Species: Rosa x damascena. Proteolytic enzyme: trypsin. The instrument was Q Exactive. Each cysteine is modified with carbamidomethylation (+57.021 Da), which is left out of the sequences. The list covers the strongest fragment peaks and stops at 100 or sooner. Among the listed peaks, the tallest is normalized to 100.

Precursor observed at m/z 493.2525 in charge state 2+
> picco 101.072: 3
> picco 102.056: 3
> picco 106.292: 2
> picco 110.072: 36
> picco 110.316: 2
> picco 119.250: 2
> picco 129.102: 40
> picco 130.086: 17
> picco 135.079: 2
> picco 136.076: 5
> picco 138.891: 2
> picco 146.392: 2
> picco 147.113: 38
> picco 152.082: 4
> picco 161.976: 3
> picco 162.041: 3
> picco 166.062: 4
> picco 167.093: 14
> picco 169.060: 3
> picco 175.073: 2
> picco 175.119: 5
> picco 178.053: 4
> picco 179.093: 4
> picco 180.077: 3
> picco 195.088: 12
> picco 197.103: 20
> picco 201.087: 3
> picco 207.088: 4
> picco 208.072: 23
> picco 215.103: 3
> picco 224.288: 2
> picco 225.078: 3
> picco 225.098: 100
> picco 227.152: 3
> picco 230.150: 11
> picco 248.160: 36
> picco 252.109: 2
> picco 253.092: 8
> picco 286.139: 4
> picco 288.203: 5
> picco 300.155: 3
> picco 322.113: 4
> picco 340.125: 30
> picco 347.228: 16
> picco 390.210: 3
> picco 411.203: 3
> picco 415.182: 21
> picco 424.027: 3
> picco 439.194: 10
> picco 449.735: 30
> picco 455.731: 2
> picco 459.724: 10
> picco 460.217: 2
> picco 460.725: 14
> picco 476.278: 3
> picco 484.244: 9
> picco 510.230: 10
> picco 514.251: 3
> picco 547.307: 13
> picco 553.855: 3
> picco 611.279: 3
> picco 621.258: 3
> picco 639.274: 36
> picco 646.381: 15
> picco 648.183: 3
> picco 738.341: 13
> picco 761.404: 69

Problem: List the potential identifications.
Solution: {"SHDVAEVTK": "very high, 99%"}

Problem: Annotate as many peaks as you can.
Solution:
y1	147.11
y2	248.16
y3	347.23
y5	547.31
y6	646.38
y7	761.40
y8++	449.74
b2	225.10
b3	340.13
b4	439.19
b5	510.23
b6	639.27
b7	738.34
y1-H2O	129.10
y1-NH3	130.09
y2-H2O	230.15
b2-H2O	207.09
b3-H2O	322.11
b6-H2O	621.26
a2	197.10
a6	611.28
parent-H2O++	484.24
int AE	201.09
int DV	215.10
int HD	253.09
int DVA	286.14
int VAE	300.16
int DVAE	415.18
imm. E	102.06
imm. H	110.07